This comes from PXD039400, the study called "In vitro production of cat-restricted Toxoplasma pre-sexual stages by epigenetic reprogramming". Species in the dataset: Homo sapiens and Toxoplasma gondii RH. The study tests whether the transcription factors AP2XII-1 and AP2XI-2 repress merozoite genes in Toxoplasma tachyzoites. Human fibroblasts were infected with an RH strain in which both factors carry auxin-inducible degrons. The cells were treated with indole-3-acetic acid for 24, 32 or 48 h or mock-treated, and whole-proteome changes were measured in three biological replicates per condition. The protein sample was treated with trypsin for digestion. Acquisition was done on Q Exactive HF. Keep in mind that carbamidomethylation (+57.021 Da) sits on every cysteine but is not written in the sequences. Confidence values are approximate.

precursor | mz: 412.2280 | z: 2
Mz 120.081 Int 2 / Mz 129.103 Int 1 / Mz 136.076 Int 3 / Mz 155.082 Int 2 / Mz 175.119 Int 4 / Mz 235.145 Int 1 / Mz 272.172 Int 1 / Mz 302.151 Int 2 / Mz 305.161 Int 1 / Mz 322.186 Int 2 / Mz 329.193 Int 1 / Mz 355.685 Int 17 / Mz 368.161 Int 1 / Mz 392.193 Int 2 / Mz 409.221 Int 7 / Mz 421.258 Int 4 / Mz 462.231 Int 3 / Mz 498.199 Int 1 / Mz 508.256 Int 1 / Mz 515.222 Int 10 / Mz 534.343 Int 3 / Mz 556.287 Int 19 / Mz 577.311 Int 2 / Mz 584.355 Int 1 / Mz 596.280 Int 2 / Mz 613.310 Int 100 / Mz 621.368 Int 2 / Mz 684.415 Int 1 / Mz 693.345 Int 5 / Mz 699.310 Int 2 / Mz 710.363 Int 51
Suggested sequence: IPGFYAR
P(correct): 0.99
Not ruled out: none close
Chemical formula: C40H58N10O9 | Calculated mass: 822.4388 Da | Cleavages seen: 5 of 6 | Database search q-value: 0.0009 | From protein: Alba 2 (BN1205_071020, B9PQI5) | Residues: 42-48 | Precursor neutral mass: 822.441 Da
Labelled peaks: {"immonium F": 120.081, "immonium Y": 136.076, "internal PG": 155.082, "y1": 175.119, "internal PGF": 302.151, "y6^2+": 355.685, "internal GFY": 368.161, "y3-NH3": 392.193, "y3": 409.221, "y4": 556.287, "y5-NH3": 596.280, "y5": 613.310, "y6": 710.363}